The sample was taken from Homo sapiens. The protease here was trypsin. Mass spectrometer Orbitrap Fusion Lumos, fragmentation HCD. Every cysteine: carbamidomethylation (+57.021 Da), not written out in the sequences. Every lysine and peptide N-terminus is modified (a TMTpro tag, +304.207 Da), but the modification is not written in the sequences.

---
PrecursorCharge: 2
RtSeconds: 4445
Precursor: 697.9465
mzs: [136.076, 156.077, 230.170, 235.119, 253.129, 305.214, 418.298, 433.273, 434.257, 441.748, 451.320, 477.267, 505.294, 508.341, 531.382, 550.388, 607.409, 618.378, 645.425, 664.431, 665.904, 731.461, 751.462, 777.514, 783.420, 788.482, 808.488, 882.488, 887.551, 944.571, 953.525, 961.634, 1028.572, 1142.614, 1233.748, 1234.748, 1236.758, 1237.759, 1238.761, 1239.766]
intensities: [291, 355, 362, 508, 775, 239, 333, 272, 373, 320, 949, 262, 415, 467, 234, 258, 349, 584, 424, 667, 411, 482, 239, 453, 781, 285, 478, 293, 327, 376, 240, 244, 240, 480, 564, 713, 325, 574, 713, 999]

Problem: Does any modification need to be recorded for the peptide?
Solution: Nope.

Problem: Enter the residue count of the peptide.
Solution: 8 residues in total.

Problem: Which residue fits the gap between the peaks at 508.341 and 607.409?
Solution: The interval measures 99.068 and matches valine (V), residue mass 99.068.

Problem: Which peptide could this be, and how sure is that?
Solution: {"EAIIGVGK": "99%"}

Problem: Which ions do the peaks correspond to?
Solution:
451.320 → y1
508.341 → y2
607.409 → y3
664.431 → y4
777.514 → y5
961.634 → y7
434.257 → b1
505.294 → b2
618.378 → b3
731.461 → b4
788.482 → b5
887.551 → b6
944.571 → b7
305.214 → cleaved tag

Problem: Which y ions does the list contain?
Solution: y1, y2, y3, y4, y5 and y7.